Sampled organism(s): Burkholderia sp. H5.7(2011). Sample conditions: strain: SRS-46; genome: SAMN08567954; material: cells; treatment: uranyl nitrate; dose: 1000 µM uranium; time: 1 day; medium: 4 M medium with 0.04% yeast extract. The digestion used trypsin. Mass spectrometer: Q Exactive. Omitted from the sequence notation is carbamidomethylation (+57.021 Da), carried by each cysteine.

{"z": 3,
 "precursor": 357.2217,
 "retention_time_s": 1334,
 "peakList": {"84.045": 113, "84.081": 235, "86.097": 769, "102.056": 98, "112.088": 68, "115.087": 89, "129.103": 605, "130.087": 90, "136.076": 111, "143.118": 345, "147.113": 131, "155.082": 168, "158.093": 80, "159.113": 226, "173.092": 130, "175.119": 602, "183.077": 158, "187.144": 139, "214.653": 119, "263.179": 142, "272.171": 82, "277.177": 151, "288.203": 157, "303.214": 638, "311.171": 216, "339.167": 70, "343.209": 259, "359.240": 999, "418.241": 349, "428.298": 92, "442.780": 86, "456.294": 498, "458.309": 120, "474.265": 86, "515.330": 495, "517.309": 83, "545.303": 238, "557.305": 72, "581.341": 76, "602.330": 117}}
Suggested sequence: SVRLPVDKR
Assignment confidence: 0.99
Next best: -
Theoretical neutral mass: 1068.6404 Da | Mass error: +2.7 ppm | Share of listed intensity explained: 44% | Backbone bonds with an ion: 6 of 8
Explained peaks:
| m/z | ion |
|---|---|
| 86.097 | immonium L/I |
| 303.214 | y2 |
| 175.119 | y1 |
| 456.294 | b4 |
| 418.241 | y3 |
| 343.209 | b3 |
| 84.081 | immonium K-NH3 |
| 159.113 | a2 |
| 277.177 | b5^2 |
| 428.298 | a4 |
| 517.309 | y4 |
| 158.093 | y1-NH3 |
| 112.088 | immonium R-NH3 |